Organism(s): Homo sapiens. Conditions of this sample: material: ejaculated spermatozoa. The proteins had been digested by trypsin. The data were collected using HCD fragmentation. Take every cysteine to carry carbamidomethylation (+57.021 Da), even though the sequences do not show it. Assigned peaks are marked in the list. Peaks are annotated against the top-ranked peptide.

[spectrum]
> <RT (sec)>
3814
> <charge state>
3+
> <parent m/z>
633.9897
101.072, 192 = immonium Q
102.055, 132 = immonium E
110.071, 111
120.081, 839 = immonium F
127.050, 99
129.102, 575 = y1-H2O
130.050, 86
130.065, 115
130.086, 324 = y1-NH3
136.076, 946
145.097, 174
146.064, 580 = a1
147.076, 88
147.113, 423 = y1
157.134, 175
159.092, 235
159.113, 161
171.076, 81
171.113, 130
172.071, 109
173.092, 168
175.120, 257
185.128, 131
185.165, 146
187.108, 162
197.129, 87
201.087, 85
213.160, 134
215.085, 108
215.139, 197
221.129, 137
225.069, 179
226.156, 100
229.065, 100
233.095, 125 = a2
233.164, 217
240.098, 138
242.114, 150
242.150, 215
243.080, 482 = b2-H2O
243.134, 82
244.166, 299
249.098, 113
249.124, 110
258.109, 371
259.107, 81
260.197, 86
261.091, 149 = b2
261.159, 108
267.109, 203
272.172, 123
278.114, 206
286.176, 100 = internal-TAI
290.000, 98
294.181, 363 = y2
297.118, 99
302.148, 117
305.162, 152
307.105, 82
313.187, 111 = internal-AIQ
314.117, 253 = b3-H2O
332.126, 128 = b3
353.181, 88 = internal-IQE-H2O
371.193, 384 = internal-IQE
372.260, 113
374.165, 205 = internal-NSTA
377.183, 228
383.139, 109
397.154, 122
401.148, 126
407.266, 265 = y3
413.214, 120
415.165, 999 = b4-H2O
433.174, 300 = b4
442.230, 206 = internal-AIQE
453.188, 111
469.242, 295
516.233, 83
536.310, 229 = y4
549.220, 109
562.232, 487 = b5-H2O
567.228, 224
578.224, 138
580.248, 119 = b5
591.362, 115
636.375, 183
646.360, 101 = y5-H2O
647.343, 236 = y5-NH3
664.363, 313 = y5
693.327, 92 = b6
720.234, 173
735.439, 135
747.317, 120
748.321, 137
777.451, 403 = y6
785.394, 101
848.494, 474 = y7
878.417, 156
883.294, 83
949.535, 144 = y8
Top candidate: (ac)-MSATFIGNSTAIQELFK (prob. 0.99)
Modifications: acetylation on the N-terminus | Chemical formula: C85H134N20O27S | Theoretical neutral mass: 1898.9448 Da | Cleavages seen: 13 of 16 | Measured neutral mass: 1898.947 Da | Residues whose order the peaks leave open: M1-S2, G7-S9
Probably mixed in: EHWNPTIVALVYNVLK/3 at m/z 632.68, with y2 (260.197), b2 (267.109), b3 (453.188), b4 (567.228), y5 (636.375), y6 (735.439), b7 (878.417)